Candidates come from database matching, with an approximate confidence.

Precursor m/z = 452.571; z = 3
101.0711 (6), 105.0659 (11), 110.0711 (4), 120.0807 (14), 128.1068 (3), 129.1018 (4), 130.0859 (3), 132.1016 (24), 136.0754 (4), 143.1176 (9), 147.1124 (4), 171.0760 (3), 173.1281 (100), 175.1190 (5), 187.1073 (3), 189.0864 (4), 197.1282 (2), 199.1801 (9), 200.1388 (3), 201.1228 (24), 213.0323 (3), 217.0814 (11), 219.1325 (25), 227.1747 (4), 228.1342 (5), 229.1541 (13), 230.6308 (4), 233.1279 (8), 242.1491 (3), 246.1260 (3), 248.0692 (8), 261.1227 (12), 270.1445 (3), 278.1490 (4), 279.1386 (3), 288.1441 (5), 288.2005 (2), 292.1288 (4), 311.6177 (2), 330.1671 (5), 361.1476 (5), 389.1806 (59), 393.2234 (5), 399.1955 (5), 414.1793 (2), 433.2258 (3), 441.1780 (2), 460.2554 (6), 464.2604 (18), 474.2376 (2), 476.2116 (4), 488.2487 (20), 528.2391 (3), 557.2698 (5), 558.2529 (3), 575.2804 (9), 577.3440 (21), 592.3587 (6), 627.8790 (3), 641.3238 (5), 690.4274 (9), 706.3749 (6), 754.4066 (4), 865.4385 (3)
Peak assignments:
248.0692,b2
101.0711,immonium Q
641.3238,y5
399.1955,y3
754.4066,y6
147.1124,y1
129.1018,y1-H2O
110.0711,immonium H
528.2391,y4
433.2258,y7-NH3 2+
865.4385,y7-NH3
130.0859,y1-NH3
474.2376,b4
Likeliest peptide: SC(cam)IIQILEHDK - 90%
Modified residues: carbamidomethylation on C2
Molecular formula: C58H98N16O19S
Intensity explained: 9%
Cleavages seen: 7 of 10
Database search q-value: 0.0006

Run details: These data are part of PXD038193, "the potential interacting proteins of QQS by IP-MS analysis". Sampled organism(s): Arabidopsis thaliana. Peptides were produced with trypsin as the protease. MS/MS on LTQ, fragmentation by HCD.